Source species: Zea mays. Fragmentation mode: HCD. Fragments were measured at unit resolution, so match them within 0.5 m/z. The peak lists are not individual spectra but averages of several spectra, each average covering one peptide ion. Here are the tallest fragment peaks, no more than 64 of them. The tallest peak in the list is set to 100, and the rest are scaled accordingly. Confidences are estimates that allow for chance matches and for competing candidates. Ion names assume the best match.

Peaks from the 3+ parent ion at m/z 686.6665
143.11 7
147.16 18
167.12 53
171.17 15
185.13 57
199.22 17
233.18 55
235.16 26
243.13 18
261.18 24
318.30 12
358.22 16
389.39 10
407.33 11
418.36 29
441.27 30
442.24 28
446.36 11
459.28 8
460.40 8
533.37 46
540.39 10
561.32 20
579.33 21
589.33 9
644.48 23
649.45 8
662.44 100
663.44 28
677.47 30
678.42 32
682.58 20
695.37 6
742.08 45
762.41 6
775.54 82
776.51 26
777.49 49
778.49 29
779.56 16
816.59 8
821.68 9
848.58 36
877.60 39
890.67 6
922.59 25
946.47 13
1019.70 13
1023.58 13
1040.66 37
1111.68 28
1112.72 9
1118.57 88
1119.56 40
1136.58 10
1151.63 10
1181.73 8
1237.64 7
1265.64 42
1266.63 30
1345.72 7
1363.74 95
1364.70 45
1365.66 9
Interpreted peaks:
147.16	y1
418.36	y4
533.37	y5
662.44	y6
775.54	y7
922.59	y8
1151.63	y10
1363.74	y12
682.58	y12++
261.18	b2
459.28	b4
695.37	b6
1136.58	b10
877.60	b15++
1345.72	y12-H2O
742.08	y13-H2O++
890.67	y16-H2O++
243.13	b2-H2O
441.27	b4-H2O
540.39	b5-H2O
677.47	b6-H2O
1118.57	b10-H2O
1265.64	b11-H2O
233.18	a2
663.44	y6 isotope
776.51	y7 isotope
1119.56	b10-H2O isotope
1364.70	y12 isotope
Best match: EMVVVHPDNDFLEDITGK (99%)
Elemental formula: C90H140N22O31S | Share of listed intensity explained: 58% | Bond coverage: 11 of 17 | Residues whose order the peaks leave open: E1-M2, V5-H6, P7-D8, N9-D10, T16-G17